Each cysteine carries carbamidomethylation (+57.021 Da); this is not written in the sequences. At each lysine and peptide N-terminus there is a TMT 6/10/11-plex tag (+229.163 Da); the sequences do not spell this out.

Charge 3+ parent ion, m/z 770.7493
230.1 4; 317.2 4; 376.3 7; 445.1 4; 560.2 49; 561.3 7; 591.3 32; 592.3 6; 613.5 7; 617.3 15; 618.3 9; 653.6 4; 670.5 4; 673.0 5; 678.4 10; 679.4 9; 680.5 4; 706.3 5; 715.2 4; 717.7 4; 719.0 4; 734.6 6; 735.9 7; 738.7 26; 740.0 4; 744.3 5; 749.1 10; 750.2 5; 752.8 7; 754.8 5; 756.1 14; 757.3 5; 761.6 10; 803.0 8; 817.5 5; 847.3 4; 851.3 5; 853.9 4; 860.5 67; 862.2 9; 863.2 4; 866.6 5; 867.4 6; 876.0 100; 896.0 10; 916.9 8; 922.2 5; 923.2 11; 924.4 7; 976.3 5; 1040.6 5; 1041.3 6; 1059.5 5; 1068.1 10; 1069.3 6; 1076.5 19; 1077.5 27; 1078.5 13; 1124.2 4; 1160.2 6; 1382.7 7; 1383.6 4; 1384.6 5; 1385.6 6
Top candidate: SQDGPYQIKEDITTTR [99%]
Modified residues: only the fixed ones
Precursor mass error: -0.4 ppm
Share of listed intensity explained: 49%
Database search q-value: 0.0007
Taxon: Homo sapiens
Stretches of unproven order: P5-Q7, I8-K9, T13-R16
Assigned peaks:
- 591.3: y5
- 706.3: y6 +D
- 653.6: y9^2 +IKE
- 876.0: y13^2
- 317.2: b1 +S
- 445.1: b2 +Q
- 560.2: b3 +D
- 617.3: b4 +G
- 738.7: b9^2
- 803.0: b10^2 +E
- 860.5: b11^2 +D
- 916.9: b12^2 +I
- 561.3: b3 isotope
- 592.3: y5 isotope

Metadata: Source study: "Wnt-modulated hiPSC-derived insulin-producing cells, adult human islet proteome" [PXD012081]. Species sampled: Homo sapiens. Recorded for this sample: run type: fraction series; material: hiPSC-derived pancreatic endocrine cells and adult pancreatic islets (mixed in TMT pool); extract: basic pH reversed-phase peptide fraction. The sample was digested using trypsin. Fragmentation by CID; spectra measured on Orbitrap Fusion. Low-resolution MS/MS; allow 0.5 m/z on fragment masses.